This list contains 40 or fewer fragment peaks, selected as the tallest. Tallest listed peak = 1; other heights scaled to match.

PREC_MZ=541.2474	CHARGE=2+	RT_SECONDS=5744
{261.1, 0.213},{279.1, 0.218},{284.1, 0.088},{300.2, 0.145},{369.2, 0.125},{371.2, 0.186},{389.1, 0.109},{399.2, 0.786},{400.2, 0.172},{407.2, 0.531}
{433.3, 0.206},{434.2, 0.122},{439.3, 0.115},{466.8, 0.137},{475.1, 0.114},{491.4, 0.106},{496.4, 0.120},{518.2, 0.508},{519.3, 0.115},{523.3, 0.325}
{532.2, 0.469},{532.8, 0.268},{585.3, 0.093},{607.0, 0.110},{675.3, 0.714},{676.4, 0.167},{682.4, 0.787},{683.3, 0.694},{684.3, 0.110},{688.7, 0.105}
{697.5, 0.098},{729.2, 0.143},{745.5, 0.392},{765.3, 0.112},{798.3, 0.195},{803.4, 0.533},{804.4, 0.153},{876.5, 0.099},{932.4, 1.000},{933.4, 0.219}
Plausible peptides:
#1 VALDFEQEM (confidence 0.99)
Modifications: none | Chemical formula: C47H72N10O17S | Theoretical neutral mass: 1080.4798 Da | Share of listed intensity explained: 60% | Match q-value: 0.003 | Precursor neutral mass: 1080.480 Da | Termini: one end was not made by the enzyme
Peak identities:
932.4: b8
399.2: b4
675.3: b6
683.3: y5
803.4: b7
407.2: y3
532.2: prec-H2O^2
933.4: b8+i
279.1: y2
261.1: y2-H2O
798.3: y6
371.2: a4
400.2: b4+i
676.4: b6+i
804.4: b7+i
684.3: y5+i
389.1: y3-H2O
284.1: b3

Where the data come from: Source organism: Homo sapiens. The sample: method: Orbitrap Fusion Lumos, chymotrypsin digest, CID. Proteins were subjected to digestion with chymotrypsin. Peptide fragmentation: CID. Expect fragment mass errors of up to 0.5 m/z.